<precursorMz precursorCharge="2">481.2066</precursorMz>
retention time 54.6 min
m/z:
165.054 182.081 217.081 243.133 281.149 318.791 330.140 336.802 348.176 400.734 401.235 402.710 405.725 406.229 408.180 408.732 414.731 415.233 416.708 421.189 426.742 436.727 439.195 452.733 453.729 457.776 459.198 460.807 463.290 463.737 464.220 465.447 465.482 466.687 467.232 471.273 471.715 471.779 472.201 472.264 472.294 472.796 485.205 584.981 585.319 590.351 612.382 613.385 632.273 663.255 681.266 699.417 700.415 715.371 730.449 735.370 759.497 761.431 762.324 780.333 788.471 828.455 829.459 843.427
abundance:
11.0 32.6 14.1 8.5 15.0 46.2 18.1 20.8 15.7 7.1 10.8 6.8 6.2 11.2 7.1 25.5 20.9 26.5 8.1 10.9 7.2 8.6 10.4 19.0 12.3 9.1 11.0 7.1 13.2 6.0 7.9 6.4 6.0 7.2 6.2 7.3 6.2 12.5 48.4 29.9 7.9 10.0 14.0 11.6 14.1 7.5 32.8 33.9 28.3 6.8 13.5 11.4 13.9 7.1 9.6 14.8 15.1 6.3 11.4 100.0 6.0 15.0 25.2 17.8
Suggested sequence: GQGSFGM[Oxidation]VY, probability 0.95
Elemental formula: C42H60N10O14S
Calculated mass: 960.4011 Da
Explained intensity: 30%
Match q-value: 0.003
Observed mass: 960.399 Da
Residues the ladder does not order: G1-S4, G6-M7
Ions assigned: 182.081 is y1; 281.149 is y2; 330.140 is b4; 459.198 is b5-H2O; 472.201 is parent-H2O++; 485.205 is y4; 632.273 is y5; 663.255 is b7-H2O; 681.266 is b7; 762.324 is b8-H2O; 780.333 is b8

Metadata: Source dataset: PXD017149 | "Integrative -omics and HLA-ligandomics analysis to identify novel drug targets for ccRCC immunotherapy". The sample originates from Homo sapiens. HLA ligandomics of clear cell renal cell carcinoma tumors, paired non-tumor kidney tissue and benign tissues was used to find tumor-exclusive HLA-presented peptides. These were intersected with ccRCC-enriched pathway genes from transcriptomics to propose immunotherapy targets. Sample details: material: tumor tissue; clinical group: clear cell renal cell carcinoma; extract: HLA class I peptides (W6/32 immunoprecipitation). Protease: none. Instrument = LTQ Orbitrap; fragmentation = CID.